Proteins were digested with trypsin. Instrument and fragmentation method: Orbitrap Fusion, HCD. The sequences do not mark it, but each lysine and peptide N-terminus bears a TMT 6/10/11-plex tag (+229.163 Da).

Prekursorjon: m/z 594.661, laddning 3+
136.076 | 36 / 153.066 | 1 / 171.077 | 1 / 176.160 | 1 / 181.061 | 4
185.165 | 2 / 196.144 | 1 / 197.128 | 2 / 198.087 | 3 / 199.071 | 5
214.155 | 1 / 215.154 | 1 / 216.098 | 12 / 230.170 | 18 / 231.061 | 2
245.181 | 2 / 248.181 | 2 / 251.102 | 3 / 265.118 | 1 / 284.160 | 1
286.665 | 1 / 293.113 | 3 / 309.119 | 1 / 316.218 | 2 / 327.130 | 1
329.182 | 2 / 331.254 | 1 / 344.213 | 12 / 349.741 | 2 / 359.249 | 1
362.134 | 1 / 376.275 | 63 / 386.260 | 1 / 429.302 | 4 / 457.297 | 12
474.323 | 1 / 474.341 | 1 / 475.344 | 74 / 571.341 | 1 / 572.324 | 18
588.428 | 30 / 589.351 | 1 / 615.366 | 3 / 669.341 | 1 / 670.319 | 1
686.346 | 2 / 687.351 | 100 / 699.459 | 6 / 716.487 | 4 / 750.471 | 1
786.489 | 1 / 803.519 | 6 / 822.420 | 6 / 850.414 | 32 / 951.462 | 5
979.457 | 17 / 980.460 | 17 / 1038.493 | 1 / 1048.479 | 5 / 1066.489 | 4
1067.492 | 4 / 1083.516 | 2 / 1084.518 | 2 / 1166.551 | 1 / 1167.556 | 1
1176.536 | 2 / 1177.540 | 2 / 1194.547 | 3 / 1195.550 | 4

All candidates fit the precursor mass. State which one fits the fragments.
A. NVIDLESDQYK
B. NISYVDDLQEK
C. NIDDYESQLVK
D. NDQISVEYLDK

Which one? C, NIDDYESQLVK. Totals of matched b and y ions: 2 for A, 3 for B, 13 for C and 2 for D.

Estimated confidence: 0.99
Peak assignments:
* 376.275 = y1
* 475.344 = y2
* 588.428 = y3
* 716.487 = y4
* 803.519 = y5
* 344.213 = b1
* 457.297 = b2
* 572.324 = b3
* 687.351 = b4
* 850.414 = b5
* 979.457 = b6
* 1066.489 = b7
* 1194.547 = b8
* 359.249 = y1-NH3
* 699.459 = y4-NH3
* 786.489 = y5-NH3
* 669.341 = b4-H2O
* 670.319 = b4-NH3
* 1048.479 = b7-H2O
* 1176.536 = b8-H2O
* 316.218 = a1
* 429.302 = a2
* 822.420 = a5
* 951.462 = a6
* 1038.493 = a7
* 1166.551 = a8
* 198.087 = int(SQ-H2O)
* 216.098 = int(SQ)
* 231.061 = int(DD)
* 265.118 = int(YE-CO)
* 293.113 = int(YE)
* 329.182 = int(SQL)
* 136.076 = immonium Y
* 230.170 = cleaved tag
* 980.460 = b6+i
* 1067.492 = b7+i
* 1167.556 = a8+i
* 1177.540 = b8-H2O+i
* 1195.550 = b8+i